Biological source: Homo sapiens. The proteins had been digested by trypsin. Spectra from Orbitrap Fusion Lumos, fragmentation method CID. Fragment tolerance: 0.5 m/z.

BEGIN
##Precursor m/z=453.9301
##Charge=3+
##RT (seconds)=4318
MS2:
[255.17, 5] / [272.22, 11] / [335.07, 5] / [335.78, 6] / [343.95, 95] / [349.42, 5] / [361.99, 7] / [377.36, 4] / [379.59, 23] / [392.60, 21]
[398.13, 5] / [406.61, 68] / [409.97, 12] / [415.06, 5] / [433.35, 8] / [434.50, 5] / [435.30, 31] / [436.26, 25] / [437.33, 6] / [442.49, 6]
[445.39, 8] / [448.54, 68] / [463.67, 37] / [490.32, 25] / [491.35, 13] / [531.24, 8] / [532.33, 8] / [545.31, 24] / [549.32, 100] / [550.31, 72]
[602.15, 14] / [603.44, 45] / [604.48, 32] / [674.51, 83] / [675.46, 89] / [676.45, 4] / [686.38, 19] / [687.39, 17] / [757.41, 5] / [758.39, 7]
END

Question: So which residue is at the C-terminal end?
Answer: The residue is arginine (R).

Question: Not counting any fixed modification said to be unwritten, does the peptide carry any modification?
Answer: Yes, as follows: a TMT 6/10/11-plex tag on the N-terminus.

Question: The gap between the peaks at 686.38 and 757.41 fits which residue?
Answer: The interval measures 71.03 and matches alanine (A), residue mass 71.04.

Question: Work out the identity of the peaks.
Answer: y2+ at 272.22; y3+ at 435.30; y4+ at 549.32; y5+ at 686.38; y5++ at 343.95; y6+ at 757.41; y6++ at 379.59; b1+ at 377.36; b2+ at 490.32; b3+ at 603.44; b4+ at 674.51; b5++ at 406.61; b6++ at 463.67; b7++ at 545.31; y2-NH3+ at 255.17; y4-NH3+ at 532.33

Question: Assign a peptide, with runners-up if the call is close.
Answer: [TMT6plex]-FLLAHNYPR
Confidence in the match: confident, 99%

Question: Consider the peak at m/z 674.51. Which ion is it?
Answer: The signal at m/z 674.51 corresponds to b4+, namely the first 4 residues (FLLA), charge 1+.